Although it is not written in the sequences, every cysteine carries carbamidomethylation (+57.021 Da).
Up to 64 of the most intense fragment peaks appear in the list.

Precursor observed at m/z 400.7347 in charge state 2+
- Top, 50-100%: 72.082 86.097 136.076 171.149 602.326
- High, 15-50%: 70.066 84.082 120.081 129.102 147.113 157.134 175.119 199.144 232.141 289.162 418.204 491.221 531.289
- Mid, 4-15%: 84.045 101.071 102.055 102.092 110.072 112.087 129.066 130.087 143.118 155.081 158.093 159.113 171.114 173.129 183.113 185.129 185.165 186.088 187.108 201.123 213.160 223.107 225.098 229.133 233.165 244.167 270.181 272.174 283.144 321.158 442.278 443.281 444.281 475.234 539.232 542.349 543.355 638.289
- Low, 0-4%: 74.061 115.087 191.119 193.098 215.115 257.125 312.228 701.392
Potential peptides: {"VVAIGEGR": 0.99}
PTMs: none | Molecular formula: C34H61N11O11 | Share of listed intensity explained: 54% | Cleavages seen: 6 of 7 | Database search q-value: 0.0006 | Protein match: 20 kDa chaperonin, chloroplastic (CPN, D7G6K9) | Protein's organism: Ectocarpus siliculosus | Neutral mass: 799.455 Da
Identified fragments: {"Imm-V": 72.082, "Imm-E-H2O": 84.045, "Imm-L/I": 86.097, "Imm-E": 102.055, "Imm-R-NH3": 112.087, "int VA-CO": 143.118, "int AI-CO": 157.134, "y1-NH3": 158.093, "int VA": 171.114, "a2": 171.149, "y1": 175.119, "int AI": 185.129, "b2": 199.144, "y2-NH3": 215.115, "y2": 232.141, "b3": 270.181, "y4": 418.204, "y5": 531.289, "y6": 602.326, "y7": 701.392}

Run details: The biological material was derived from Ectocarpus siliculosus. Conditions of this sample: strain: Ec32; material: histones from isolated nuclei; extract: acid-extracted histones, SDS-PAGE gel band, protease digest. enzyme=trypsin. Data were collected with HCD fragmentation on Q Exactive HF-X.